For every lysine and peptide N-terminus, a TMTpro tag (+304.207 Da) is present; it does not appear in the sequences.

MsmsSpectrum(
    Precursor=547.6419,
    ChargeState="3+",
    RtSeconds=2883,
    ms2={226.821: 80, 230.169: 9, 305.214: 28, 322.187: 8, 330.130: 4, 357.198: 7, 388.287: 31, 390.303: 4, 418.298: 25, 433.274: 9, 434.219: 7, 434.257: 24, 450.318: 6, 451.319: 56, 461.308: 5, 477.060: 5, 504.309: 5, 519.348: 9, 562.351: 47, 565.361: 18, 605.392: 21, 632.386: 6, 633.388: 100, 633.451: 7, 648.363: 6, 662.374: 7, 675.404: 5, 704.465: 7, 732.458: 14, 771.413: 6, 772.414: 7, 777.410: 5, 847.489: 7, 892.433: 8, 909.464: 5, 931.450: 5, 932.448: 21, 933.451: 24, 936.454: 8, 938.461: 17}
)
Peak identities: intact tag at 305.21 | int. VDD at 330.13 | a1 at 390.30 | b1 at 418.30 | y1 at 451.32 | b3 at 562.35 | y2 at 565.36 | a4 at 605.39 | b4 at 633.39 | y3-17 at 662.37 | a5 at 704.47 | b5 at 732.46 | y4-17 at 777.41 | b6 at 847.49 | y5-17 at 892.43 | y5 at 909.46
Interpretation: ISGAVDDNNK (99%)
PTMs: only the fixed ones | Matched intensity: 53% | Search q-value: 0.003 | Observed mass: 1639.904 Da | Order not shown by the fragments: S2-G3, D7-N8

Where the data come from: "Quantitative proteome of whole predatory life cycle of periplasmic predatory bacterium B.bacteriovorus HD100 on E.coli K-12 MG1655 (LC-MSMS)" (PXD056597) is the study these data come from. The sample was obtained from Bdellovibrio bacteriovorus HD100. The sample: strain: HD100 and K-12 MG1655; material: cell pellet; genotype: wild type; medium: Ca/HEPES buffer. Protease used: trypsin. Note that the instrument was Orbitrap Fusion Lumos.